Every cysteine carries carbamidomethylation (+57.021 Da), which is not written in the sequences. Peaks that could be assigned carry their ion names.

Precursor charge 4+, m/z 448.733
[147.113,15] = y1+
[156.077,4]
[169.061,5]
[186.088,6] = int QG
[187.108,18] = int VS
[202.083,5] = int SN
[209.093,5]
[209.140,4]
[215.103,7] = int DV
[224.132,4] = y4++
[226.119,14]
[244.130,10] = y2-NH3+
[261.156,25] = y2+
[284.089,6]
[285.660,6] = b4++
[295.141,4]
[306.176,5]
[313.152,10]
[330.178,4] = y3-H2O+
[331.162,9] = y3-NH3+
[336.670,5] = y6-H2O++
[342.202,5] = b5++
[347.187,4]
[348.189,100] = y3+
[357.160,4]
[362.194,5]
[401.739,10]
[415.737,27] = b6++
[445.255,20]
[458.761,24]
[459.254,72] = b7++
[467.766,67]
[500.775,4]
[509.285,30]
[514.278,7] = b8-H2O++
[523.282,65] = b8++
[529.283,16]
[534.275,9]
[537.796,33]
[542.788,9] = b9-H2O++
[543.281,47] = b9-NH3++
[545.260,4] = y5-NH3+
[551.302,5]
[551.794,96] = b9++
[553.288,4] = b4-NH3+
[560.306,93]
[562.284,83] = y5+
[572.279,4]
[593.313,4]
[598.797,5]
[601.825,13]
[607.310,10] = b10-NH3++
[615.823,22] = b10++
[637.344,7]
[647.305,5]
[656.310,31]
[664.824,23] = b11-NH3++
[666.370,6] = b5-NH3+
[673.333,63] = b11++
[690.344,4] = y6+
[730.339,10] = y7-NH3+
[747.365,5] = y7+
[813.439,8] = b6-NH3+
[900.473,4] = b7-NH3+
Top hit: ERQRLFSQGQDVSNK
Confidence in the match: 99%
Modified residues: none | Chemical formula: C74H122N26O26 | Calculated mass: 1790.9024 Da | Bonds covered: 11 of 14 | Protein: Afadin (AFDN, P55196) | Species: Homo sapiens | Observed mass: 1790.903 Da | Order not fixed by the main ion series: E1-R4

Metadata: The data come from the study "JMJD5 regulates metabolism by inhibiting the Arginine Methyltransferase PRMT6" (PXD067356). Species listed for the study: Homo sapiens and Mus musculus. The sample: genotype: JMJD5 catalytically dead mutant. Protease: trypsin. Spectra were recorded on Orbitrap Fusion Lumos using HCD fragmentation.